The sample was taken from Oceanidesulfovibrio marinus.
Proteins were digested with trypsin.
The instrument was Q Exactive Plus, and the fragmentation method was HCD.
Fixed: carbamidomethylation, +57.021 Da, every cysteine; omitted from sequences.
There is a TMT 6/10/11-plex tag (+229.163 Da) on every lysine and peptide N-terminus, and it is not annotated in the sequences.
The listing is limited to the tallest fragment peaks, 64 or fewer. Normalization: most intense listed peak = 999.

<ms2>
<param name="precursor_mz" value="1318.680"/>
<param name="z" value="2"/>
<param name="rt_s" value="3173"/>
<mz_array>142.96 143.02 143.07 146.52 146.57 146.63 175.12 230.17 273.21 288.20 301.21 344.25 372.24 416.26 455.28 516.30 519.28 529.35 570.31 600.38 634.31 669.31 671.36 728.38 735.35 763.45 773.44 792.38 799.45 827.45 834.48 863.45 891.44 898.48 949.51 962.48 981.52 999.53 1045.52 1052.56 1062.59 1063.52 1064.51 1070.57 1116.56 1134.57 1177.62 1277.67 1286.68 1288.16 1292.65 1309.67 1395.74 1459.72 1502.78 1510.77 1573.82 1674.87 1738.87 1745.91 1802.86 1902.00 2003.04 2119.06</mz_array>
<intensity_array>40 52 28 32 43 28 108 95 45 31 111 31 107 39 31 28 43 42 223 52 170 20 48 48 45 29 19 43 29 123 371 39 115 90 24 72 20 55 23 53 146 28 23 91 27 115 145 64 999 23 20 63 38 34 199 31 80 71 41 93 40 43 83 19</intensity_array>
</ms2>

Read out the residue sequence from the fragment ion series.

The neutral mass is 2635.345 Da for the 2+ precursor at m/z 1318.680.

The y-ion series, read from the C-terminus, with a start of 19.018 (water plus a proton):
y1 175.12: +156.10 = R
y2 288.20: +113.08 = L/I
y3 416.26: +128.06 = Q
y4 529.35: +113.09 = L/I
y5 600.38: +71.03 = A
y6 763.45: +163.07 = Y
y7 834.48: +71.03 = A
y8 949.51: +115.03 = D
y9 1062.59: +113.08 = L/I
y10 1177.62: +115.03 = D
y11 1292.65: +115.03 = D
y13 1502.78: +210.13 = maybe L/I + P; order not shown
y14 1573.82: +71.04 = A
y15 1674.87: +101.05 = T
y16 1745.91: +71.04 = A
y ion 1902.00: +156.09 = maybe R, or G + V; order not shown
y ion 2003.04: +101.04 = T
From the end of the y ladder to the whole peptide (MH+): 633.31 = residues not identified by this step

b ladder (N-terminus first), start = proton (1.007):
b1 301.21: +300.20 = A with the terminal +229.16
b2 372.24: +71.03 = A
b3 519.28: +147.04 = M(+15.99)
b4 634.31: +115.03 = D
b5 735.35: +101.04 = T
b6 792.38: +57.03 = G
b7 891.44: +99.06 = V
b8 962.48: +71.04 = A
b9 1063.52: +101.04 = T
b10 1134.57: +71.05 = A
b ion 1459.72: +325.15 = residues not identified by this step
b ion 1802.86: +343.14 = residues not identified by this step

These steps get as far as AAM(+15.99)DTGVATA(210.13 Da)DDLDAYALQLR, leaving the gaps open. L is written for L/I.

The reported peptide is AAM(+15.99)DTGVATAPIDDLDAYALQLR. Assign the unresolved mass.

- PI: calculated 210.137, observed 210.13
Peptide mass: 2635.337 Da (calculated).

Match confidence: 99%
Interpreted peaks: precursor-64^2 1286.68, y7 834.48, b4-64 570.31, y13 1502.78, b4 634.31, y9 1062.59, y10 1177.62, b7-64 827.45, b7 891.44, b10 1134.57, b1 301.21, y1 175.12, b2 372.24, cleaved tag 230.17, y16 1745.91, b10-64 1070.57, b8-64 898.48, y19 2003.04, y14 1573.82, b8 962.48, y15 1674.87, precursor-18^2 1309.67, b9-64 999.53, y5 600.38, b5-64 671.36, b6-64 728.38, a1 273.21, b5 735.35, b6 792.38, y18 1902.00, b3 519.28, y4 529.35, b16-64 1738.87, b16 1802.86, a7 863.45, y3 416.26, b13-64 1395.74, b13 1459.72, a2 344.25, b3-64 455.28, b14-64 1510.77, y2 288.20, y6 763.45, b9 1063.52, b10-18 1116.56, y8 949.51, b9-18 1045.52, y11 1292.65, internal PIDDLD 669.31